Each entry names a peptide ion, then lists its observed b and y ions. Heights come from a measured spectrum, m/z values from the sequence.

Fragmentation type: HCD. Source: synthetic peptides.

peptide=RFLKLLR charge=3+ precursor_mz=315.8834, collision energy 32
401.287   999 y3, 288.203   829 y2, 175.119   809 y1, 304.177   699 b2, 417.261   250 b3, 545.356   250 b4, 529.382   130 y4

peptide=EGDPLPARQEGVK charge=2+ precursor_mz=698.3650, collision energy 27
547.819   999 y10(2+), 884.495   166 y8, 147.113   42 y1, 442.751   42 y8(2+), 633.844   42 y12(2+), 1249.617   42 b12

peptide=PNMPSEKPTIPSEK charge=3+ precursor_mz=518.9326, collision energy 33
460.240   999 y4, 212.103   909 b2, 771.425   659 y7, 606.827   639 y11(2+), 343.143   300 b3, 386.216   300 y7(2+), 672.347   180 y12(2+), 147.113   150 y1
729.369   130 y13(2+), 674.372   120 y6, 1212.647   100 y11, 558.301   80 y10(2+), 276.155   70 y2, 363.187   70 y3, 656.271   70 b6, 899.520   60 y8
450.263   50 y8(2+), 1115.594   50 y10, 784.366   40 b7, 527.228   30 b5, 1028.562   30 y9, 230.624   20 y4(2+), 1095.550   20 b10

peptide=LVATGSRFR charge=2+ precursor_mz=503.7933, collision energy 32
213.160   999 b2, 794.427   840 y7, 447.251   707 y8(2+), 397.717   695 y7(2+), 175.119   573 y1, 723.390   305 y6, 362.198   219 y6(2+), 322.187   207 y2
284.197   195 b3, 622.342   183 y5, 685.399   122 b7, 832.468   97 b8, 893.495   85 y8, 311.675   61 y5(2+), 565.320   49 y4, 283.164   24 y4(2+)
478.288   24 y3

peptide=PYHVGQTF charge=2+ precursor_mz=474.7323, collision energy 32
166.086   999 y1, 267.134   370 y2, 398.182   340 b3, 682.331   170 b6, 341.669   150 b6(2+), 497.251   130 b4, 554.272   130 b5, 783.378   80 b7
392.193   40 b7(2+)

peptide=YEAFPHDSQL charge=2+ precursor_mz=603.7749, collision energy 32
696.331   999 y6, 293.113   849 b2, 914.437   330 y8, 364.150   310 b3, 599.278   220 y5, 843.400   150 y7, 1043.479   100 y9, 132.102   90 y1
947.389   30 b8, 1075.448   30 b9, 260.160   20 y2, 462.219   20 y4, 538.228   10 b9(2+)

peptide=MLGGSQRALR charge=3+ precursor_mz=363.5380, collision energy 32
422.741   999 y8(2+), 479.283   539 y9(2+), 175.119   310 y1, 359.240   110 y3, 394.230   60 y7(2+), 288.203   40 y2, 245.132   20 b2, 365.720   20 y6(2+)
322.204   10 y5(2+)

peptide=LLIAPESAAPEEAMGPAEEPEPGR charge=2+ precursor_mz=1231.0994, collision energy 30
1595.701   999 y15, 227.175   719 b2, 555.289   609 y5, 1038.485   490 y10, 340.259   470 b3, 329.193   440 y3, 1025.955   300 y20(2+), 684.331   240 y6
981.464   230 y9, 1666.738   230 y16, 1240.563   220 y12, 1169.526   200 y11, 411.297   150 b4, 866.498   140 b9, 795.461   130 b8, 798.354   100 y15(2+)
1061.473   80 y21(2+), 1369.605   80 y13, 724.424   60 b7, 813.374   60 y7, 1737.775   60 y17, 833.872   40 y16(2+), 175.119   30 y1, 1498.648   30 y14
1824.807   30 y18, 884.411   20 y8, 232.140   10 y2, 508.349   10 b5

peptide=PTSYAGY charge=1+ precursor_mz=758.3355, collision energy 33
286.140   999 b3, 199.108   711 b2, 449.203   643 b4, 310.140   406 y3, 520.240   356 b5, 182.081   339 y1, 239.103   339 y2, 473.203   102 y4
577.262   85 b6, 560.235   51 y5, 661.283   51 y6